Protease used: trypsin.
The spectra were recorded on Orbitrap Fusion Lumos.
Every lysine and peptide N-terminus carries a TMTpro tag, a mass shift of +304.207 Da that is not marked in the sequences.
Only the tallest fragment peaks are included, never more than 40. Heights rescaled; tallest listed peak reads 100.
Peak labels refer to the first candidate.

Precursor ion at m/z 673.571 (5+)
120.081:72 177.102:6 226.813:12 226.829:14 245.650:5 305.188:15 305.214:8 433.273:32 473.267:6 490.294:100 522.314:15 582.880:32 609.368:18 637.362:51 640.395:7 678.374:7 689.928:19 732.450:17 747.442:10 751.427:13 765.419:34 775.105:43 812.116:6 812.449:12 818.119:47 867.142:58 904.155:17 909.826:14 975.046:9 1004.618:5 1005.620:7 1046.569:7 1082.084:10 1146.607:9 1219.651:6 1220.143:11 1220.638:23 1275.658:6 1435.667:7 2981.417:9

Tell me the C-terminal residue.
R (arginine).

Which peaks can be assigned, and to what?
b2 at 490.29, imm. F at 120.08, y19³⁺ at 867.14, b3 at 637.36, y18³⁺ at 818.12, y17³⁺ at 775.11, b4 at 765.42, y7²⁺ at 582.88, b1 at 433.27, y9²⁺ at 689.93, a3 at 609.37, y6 at 732.45, y4 at 522.31, y20³⁺ at 909.83, y16³⁺ at 751.43, y10²⁺ at 747.44, y14²⁺ at 975.05, tag ion at 305.21, y8²⁺ at 640.40, b2-NH3 at 473.27

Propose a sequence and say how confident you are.
QGFQFEAFRPQVMDVDKPLPHIR 99%

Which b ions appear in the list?
b1, b2, b3 and b4.